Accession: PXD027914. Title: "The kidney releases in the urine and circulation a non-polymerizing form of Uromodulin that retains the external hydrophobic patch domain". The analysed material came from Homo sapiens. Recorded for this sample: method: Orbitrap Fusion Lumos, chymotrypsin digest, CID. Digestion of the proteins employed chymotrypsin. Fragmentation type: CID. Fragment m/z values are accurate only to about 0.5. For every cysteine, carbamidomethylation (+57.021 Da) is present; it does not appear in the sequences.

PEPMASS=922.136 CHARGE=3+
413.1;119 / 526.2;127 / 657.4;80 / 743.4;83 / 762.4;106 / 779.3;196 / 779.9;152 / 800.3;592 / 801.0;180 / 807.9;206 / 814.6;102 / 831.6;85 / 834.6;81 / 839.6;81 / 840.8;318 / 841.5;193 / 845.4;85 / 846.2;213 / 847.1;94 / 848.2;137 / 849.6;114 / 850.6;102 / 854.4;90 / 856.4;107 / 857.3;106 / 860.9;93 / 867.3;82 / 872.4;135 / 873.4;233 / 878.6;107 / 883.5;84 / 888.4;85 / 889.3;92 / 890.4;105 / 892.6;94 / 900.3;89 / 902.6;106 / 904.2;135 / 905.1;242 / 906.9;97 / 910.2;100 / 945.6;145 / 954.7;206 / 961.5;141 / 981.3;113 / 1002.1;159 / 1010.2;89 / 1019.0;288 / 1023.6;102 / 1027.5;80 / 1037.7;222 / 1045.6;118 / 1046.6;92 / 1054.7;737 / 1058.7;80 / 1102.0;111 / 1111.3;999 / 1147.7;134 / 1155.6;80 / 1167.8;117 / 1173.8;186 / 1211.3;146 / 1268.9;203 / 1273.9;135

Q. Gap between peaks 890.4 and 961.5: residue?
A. Peak-to-peak difference 71.1; matches alanine (A), residue mass 71.0.

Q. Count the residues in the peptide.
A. Its length is 25 residues.

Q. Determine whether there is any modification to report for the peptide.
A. Modifications to report: none.

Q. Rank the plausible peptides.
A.
#1 DLDSIIAEVKAQYEDIAQKSKAEAE	99%

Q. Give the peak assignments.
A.
413.1 b4-H2O
526.2 b5-H2O
657.4 b6
762.4 y7
840.8 y15^2
846.2 b15^2 or y23^3
872.4 y8-H2O
873.4 y8-NH3 or b24^3
890.4 y8
902.6 b16^2
905.1 y16^2
954.7 y17^2
961.5 y9
1002.1 b18^2
1019.0 y18^2
1054.7 y19^2
1111.3 y20^2
1155.6 b11
1167.8 y21^2
1173.8 b21^2
1211.3 y22^2
1268.9 y23^2
1273.9 b23^2